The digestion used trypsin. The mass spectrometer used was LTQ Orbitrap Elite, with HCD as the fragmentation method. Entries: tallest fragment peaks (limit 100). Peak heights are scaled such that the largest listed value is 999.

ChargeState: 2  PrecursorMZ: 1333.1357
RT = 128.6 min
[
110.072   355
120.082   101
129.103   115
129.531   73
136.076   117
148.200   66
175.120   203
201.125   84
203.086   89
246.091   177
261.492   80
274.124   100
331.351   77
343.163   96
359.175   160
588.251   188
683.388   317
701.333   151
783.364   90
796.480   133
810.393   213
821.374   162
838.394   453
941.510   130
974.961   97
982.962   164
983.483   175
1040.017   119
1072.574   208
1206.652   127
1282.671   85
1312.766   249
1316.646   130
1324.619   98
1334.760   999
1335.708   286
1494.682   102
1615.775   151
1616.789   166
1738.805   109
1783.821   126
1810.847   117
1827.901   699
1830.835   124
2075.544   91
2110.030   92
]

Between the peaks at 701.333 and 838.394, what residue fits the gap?
Gap 137.061: histidine (H), residue mass 137.059.

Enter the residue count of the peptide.
Residues: 23.

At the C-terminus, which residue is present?
It is arginine (R).

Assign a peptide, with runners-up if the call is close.
NMINDLHPDGLEEDFEIPTPNVR (0.99)

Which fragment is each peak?
175.120 -> y1+; 683.388 -> y6+; 796.480 -> y7+; 1072.574 -> y9+; 1316.646 -> y11+; 1615.775 -> y14+; 1827.901 -> y16+; 982.962 -> y17++; 246.091 -> b2+; 359.175 -> b3+; 588.251 -> b5+; 701.333 -> b6+; 838.394 -> b7+; 1810.847 -> y16-NH3+; 821.374 -> b7-NH3+; 810.393 -> a7+; 1324.619 -> precursor-NH3++; 343.163 -> internal-IND; 110.072 -> immonium H; 120.082 -> immonium F; 1616.789 -> y14+ 13C

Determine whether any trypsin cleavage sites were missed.
No.

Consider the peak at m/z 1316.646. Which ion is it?
mz=1316.646; ion=y11+; description=the last 11 residues (EDFEIPTPNVR), charge 1+